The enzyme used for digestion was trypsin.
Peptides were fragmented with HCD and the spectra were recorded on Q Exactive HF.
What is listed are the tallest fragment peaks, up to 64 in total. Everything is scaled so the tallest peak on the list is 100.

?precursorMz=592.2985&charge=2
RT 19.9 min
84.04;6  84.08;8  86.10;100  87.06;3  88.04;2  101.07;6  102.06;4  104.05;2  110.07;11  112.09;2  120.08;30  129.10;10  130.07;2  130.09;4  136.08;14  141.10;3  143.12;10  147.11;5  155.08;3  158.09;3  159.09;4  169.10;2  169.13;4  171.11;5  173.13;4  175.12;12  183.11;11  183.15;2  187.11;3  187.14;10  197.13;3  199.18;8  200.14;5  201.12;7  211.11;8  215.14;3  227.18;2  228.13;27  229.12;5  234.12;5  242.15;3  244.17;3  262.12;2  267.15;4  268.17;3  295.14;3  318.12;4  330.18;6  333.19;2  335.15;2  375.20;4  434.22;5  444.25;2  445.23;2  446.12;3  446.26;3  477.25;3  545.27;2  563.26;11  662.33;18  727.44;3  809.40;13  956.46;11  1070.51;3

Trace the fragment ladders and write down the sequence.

Converting the precursor at m/z 592.2985 (2+) to neutral mass gives 1182.582 Da.

Start at 19.018 (water plus a proton) and follow the y series from the C-terminus:
y1 175.12: +156.10 = R
y2 335.15: +160.03 = C(+57.02)
y3 434.22: +99.07 = V
y4 563.26: +129.04 = E
y5 662.33: +99.07 = V
y6 809.40: +147.07 = F
y7 956.46: +147.06 = F
y8 1070.51: +114.05 = N
Interval from the last y ion to the full peptide (MH+): 113.08 = L/I

From a start of one proton (1.007), the b ions read from the N-terminal end:
b2 228.13: +227.12 = possibly A + R, or L/I + N, or Q + V
b3 375.20: +147.07 = F

The match is LNFFVEVC[+57.0215]R (calculated mass 1182.586 Da). These steps cannot tell L from I.

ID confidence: 99%
Fragment matches: immonium E-H2O 84.04 | immonium L/I 86.10 | immonium N 87.06 | immonium E 102.06 | immonium R-NH3 112.09 | immonium F 120.08 | y1-NH3 158.09 | y1 175.12 | a2 200.14 | int(VE-CO) 201.12 | b2-NH3 211.11 | b2 228.13 | int(VE) 229.12 | int(NF-CO) 234.12 | int(NF) 262.12 | int(FF-CO) 267.15 | int(FF) 295.14 | y2-NH3 318.12 | y2 335.15 | b3 375.20 | y3 434.22 | y4 563.26 | y5 662.33 | y6 809.40 | y7 956.46 | y8 1070.51